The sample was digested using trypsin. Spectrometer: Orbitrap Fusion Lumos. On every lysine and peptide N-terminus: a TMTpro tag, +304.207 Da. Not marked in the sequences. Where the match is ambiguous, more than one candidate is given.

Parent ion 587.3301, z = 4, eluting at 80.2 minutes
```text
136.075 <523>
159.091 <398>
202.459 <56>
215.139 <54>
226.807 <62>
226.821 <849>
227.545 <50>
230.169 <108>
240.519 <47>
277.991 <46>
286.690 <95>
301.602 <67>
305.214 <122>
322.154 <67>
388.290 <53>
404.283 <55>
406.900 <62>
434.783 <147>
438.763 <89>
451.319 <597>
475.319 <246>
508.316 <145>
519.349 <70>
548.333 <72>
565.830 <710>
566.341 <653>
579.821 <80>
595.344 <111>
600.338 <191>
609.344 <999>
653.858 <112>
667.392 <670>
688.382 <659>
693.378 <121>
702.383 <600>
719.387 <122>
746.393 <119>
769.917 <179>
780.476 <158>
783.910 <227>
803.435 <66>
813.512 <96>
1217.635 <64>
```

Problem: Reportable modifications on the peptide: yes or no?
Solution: Negative.

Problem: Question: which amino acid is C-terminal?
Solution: The residue is lysine (K).

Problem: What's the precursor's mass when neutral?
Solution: Neutral mass: 2345.291 Da; formula: (m/z − 1.00728) × 4.

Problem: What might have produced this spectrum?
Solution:
#1 MKFDSWYLTDK, probability 0.99

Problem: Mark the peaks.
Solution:
136.075: imm. Y
159.091: imm. W
215.139: int. LT
305.214: intact tag
434.783: b2²⁺
451.319: y1
508.316: b3²⁺
548.333: y2-H2O
565.830: b4²⁺
566.341: y2
600.338: b5-H2O²⁺
609.344: b5²⁺
667.392: y3
693.378: b6-H2O²⁺
702.383: b6²⁺
780.476: y4
783.910: b7²⁺

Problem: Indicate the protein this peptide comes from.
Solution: Protein phosphatase (Bd0397, Q6MQR3), residues 14 to 24.

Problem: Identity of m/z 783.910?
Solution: m/z 783.910 is assigned as b7²⁺, that is, the first 7 residues (MKFDSWY), charge 2+.